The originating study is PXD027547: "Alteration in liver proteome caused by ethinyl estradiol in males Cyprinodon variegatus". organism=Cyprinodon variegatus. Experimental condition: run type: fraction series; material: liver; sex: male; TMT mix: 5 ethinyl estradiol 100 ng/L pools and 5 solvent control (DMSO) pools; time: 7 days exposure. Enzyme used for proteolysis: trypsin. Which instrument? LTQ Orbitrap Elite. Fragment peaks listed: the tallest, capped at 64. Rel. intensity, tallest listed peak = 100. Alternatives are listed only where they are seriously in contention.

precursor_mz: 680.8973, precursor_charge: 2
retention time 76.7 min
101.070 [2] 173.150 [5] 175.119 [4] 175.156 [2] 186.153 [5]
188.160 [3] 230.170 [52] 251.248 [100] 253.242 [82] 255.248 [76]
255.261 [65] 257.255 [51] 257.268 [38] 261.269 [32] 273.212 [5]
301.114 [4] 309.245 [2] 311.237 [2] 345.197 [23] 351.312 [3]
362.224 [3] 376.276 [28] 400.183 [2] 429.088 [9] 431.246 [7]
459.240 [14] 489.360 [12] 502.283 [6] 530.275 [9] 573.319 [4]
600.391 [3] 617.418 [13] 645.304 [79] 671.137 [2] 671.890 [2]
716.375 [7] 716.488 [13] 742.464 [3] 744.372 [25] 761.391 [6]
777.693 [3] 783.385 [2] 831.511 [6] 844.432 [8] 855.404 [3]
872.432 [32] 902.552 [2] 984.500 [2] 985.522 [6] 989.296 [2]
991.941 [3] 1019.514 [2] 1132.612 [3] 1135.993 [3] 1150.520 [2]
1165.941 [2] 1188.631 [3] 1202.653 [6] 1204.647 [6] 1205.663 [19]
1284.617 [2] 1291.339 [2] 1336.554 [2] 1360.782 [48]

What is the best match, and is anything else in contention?
[TMT6plex]-DNADVQIK[TMT6plex] (confidence 0.99)

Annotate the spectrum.
376.276 y1+ +K[TMT6plex], 489.360 y2+ +I, 617.418 y3+ +Q, 716.488 y4+ +V, 831.511 y5+ +D, 902.552 y6+ +A, 345.197 b1+ +[TMT6plex]-D, 459.240 b2+ +N, 530.275 b3+ +A, 645.304 b4+ +D, 744.372 b5+ +V, 872.432 b6+ +Q, 985.522 b7+ +I, 600.391 y3-NH3+, 855.404 b6-NH3+, 431.246 a2+, 502.283 a3+, 716.375 a5+, 844.432 a6+, 671.890 precursor-H2O++, 1360.782 precursor+, 301.114 internal NAD, 400.183 internal NADV, 101.070 Q immonium, 230.170 cleaved tag

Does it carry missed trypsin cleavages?
There are none.

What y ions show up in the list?
y1, y2, y3, y4, y5 and y6.

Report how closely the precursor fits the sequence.
Against the calculated m/z of 680.8955, the error is +2.7 ppm.

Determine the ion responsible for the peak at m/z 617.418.
The ion y3+ gives the peak at m/z 617.418; it corresponds to the last 3 residues (QIK), charge 1+.